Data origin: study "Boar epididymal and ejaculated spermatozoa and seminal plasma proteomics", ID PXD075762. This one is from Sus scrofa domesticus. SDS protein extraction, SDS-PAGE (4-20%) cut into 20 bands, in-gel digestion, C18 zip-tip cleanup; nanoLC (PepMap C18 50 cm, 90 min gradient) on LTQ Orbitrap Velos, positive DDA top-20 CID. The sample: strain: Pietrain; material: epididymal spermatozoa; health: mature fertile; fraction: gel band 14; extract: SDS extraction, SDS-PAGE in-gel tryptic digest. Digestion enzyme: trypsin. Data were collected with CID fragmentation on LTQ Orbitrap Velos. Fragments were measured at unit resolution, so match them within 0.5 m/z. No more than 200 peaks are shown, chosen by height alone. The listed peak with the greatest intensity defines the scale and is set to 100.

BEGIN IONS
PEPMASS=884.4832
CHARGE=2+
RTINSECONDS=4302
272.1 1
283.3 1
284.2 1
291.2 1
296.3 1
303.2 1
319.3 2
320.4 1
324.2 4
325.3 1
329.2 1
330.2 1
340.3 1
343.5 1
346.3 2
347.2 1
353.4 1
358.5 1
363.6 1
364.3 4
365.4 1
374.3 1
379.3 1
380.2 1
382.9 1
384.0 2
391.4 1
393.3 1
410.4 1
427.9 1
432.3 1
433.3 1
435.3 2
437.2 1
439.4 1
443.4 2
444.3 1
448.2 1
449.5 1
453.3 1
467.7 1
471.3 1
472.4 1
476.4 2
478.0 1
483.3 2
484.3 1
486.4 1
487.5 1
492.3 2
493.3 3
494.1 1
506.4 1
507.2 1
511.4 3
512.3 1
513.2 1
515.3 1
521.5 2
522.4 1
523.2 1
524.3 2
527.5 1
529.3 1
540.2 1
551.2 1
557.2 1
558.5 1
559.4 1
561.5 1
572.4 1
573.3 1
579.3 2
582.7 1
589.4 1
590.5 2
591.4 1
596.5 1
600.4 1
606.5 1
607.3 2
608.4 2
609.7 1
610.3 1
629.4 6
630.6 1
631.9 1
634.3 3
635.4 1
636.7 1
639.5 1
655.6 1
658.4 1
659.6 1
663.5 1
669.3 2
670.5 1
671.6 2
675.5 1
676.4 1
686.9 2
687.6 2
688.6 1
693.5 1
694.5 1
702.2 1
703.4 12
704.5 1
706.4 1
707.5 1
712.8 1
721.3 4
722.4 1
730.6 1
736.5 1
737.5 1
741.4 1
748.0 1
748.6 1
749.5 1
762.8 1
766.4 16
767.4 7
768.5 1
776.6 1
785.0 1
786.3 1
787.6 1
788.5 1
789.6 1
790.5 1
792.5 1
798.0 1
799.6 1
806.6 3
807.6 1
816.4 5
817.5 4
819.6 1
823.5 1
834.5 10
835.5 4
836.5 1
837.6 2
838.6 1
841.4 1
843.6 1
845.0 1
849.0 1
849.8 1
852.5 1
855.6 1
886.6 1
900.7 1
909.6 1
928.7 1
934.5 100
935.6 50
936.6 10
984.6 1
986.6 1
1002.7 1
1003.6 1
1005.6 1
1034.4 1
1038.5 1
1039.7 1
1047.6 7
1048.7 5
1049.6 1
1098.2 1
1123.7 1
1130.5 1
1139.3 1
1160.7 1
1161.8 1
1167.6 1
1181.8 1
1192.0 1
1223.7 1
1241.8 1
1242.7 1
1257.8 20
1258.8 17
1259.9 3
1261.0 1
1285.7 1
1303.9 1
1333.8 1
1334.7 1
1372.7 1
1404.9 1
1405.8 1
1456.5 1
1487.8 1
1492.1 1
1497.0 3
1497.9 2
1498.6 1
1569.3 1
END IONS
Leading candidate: SLYFPLLPAPPHYPR
Confidence in the match: 0.99
Other contenders: n/a
Elemental formula: C88H126N20O19
Mass error: +0.6 ppm
Intensity explained: 65%
Cleavages seen: 8 of 14
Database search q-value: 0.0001
Precursor neutral mass: 1766.952 Da
Marked peaks: b3 364.3, b3 isotope 365.4, b4-H2O 493.3, b4 511.4, b4 isotope 512.3, b5-H2O 590.5, y11 2+ 629.4, y5 669.3, y5 isotope 670.5, b6-H2O 703.4, b6-H2O isotope 704.5, b6 721.3, b6 isotope 722.4, y6 766.4, y6 isotope 767.4, a7 806.6, b7-H2O 816.4, b7 834.5, b7 isotope 835.5, y7 837.6, y7 isotope 838.6, y8 934.5, y8 isotope 935.6, y9 1047.6, y9 isotope 1048.7, y11 1257.8, y11 isotope 1258.8, b13 1497.0, b13 isotope 1497.9